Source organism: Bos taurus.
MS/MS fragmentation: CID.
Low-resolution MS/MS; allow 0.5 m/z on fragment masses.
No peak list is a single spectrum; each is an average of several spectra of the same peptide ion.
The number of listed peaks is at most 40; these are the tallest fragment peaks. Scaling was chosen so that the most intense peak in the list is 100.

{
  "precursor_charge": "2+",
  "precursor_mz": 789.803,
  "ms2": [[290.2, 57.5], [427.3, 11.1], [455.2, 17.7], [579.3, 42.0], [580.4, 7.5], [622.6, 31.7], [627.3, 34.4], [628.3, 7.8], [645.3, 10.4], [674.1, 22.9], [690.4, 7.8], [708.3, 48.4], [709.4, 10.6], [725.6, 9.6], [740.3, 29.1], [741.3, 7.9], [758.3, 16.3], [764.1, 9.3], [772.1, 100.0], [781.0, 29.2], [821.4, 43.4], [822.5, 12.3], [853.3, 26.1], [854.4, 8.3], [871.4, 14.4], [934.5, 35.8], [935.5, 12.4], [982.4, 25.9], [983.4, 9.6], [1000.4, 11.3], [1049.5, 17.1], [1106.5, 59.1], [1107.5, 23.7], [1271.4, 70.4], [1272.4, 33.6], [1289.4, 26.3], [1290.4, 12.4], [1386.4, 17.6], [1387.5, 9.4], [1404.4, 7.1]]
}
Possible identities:
* ECCHGDLLECADDR | 99%
Modifications: none | Chemical formula: C60H95N19O25S3 | Monoisotopic mass: 1577.5909 Da | Taxon: Bos taurus | Residues whose order the peaks leave open: C10-D12
Identified fragments:
| m/z | ion |
|---|---|
| 290.2 | y2 |
| 579.3 | y5 |
| 708.3 | y6 |
| 821.4 | y7 |
| 934.5 | y8 |
| 1049.5 | y9 |
| 1106.5 | y10 |
| 622.6 | y11^2 |
| 674.1 | y12^2 |
| 725.6 | y13^2 |
| 645.3 | b6 |
| 758.3 | b7 |
| 871.4 | b8 |
| 1000.4 | b9 |
| 1289.4 | b12 |
| 1404.4 | b13 |
| 690.4 | y6-H2O |
| 455.2 | b4-H2O |
| 627.3 | b6-H2O |
| 740.3 | b7-H2O |
| 853.3 | b8-H2O |
| 982.4 | b9-H2O |
| 1271.4 | b12-H2O |
| 781.0 | precursor-H2O^2 |
| 580.4 | y5 iso1 |
| 628.3 | b6-H2O iso1 |
| 709.4 | y6 iso1 |
| 822.5 | y7 iso1 |
| 854.4 | b8-H2O iso1 |
| 935.5 | y8 iso1 |
| 983.4 | b9-H2O iso1 |
| 1107.5 | y10 iso1 |
| 1272.4 | b12-H2O iso1 |
| 1290.4 | b12 iso1 |